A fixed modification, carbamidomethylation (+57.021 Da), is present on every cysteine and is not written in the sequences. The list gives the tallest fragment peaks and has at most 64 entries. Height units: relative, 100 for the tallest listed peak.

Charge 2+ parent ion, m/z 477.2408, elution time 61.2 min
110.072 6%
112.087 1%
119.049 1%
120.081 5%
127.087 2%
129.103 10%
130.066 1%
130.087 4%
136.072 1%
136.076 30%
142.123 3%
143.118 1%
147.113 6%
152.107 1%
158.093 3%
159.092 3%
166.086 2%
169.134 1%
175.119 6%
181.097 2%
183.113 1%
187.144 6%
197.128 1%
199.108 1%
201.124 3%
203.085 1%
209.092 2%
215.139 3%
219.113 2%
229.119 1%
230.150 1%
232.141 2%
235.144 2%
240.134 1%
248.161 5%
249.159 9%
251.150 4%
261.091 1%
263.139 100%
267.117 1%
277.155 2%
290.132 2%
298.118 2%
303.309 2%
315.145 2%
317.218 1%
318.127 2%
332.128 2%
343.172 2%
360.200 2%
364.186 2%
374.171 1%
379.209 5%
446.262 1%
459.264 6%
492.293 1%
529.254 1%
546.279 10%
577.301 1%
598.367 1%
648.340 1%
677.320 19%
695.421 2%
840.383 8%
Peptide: IYMWQGR, 0.99
Modified residues: none; Formula: C44H64N12O10S; Monoisotopic mass: 952.4589 Da; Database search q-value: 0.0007; Organism: Mus musculus; Residues the ladder does not order: none
Fragment matches:
imm. R-NH3	112.087
imm. Y	136.076
y(1)-NH3	158.093
imm. W	159.092
y(1)	175.119
y(2)	232.141
a(2)	249.159
b(2)	277.155
y(3)-NH3	343.172
y(3)	360.200
y(4)-NH3	529.254
y(4)	546.279
y(5)	677.320
y(6)	840.383
Probable second peptide in the scan: IHQIEYAMEAVK (3+, m/z 477.92): y(1) 147.113, b(2) 251.150, y(3) 317.218, b(3) 379.209, y(4) 446.262, b(4) 492.293, y(5) 577.301, y(6) 648.340

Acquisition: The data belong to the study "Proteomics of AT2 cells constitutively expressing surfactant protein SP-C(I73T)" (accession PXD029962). The sample was prepared from Mus musculus. Sample details: strain: C57BL/6J; material: isolated lung alveolar type 2 cells; genotype: wild type (WT/CreERT). Protease used: trypsin. Instrument: Q Exactive HF (fragmentation by HCD).